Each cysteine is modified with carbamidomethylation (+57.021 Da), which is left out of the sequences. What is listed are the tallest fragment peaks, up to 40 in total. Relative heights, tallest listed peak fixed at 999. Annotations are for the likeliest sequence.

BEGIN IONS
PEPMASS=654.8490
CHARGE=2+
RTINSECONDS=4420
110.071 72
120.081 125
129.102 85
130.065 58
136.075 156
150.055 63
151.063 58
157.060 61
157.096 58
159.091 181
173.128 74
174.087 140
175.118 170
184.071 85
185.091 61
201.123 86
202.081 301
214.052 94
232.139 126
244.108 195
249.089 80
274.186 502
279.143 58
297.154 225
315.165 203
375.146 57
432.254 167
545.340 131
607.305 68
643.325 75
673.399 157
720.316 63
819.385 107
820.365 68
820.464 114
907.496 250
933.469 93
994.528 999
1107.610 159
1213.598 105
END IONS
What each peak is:
175.12 y1
232.14 y2
432.25 y4
545.34 y5
673.40 y6
820.46 y7
907.50 y8
994.53 y9
1107.61 y10
202.08 b2
315.17 b3
184.07 b2-18
297.15 b3-18
174.09 a2
129.10 int VG-28
157.10 int VG
173.13 int SI-28
201.12 int SI
120.08 F immonium
Proposed peptide: NSISSFQITVGR
Estimated confidence: almost certain, 99%
Also possible: nothing close
Molecular formula: C56H93N17O19
Theoretical neutral mass: 1307.6834 Da
Precursor error: +0.1 ppm
Measured neutral mass: 1307.683 Da

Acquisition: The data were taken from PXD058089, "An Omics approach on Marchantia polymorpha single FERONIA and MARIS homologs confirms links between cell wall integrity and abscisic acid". Derived from Marchantia polymorpha. Sample details: run type: fraction series; material: thallus with rhizoids; pooled conditions: Tak-1, Tak-2, Mpfer-1, Mpmri-1; extract: strong cation exchange fractionation; fraction: SCX fraction 8. Digested with trypsin. These are HCD spectra acquired on Q Exactive Plus.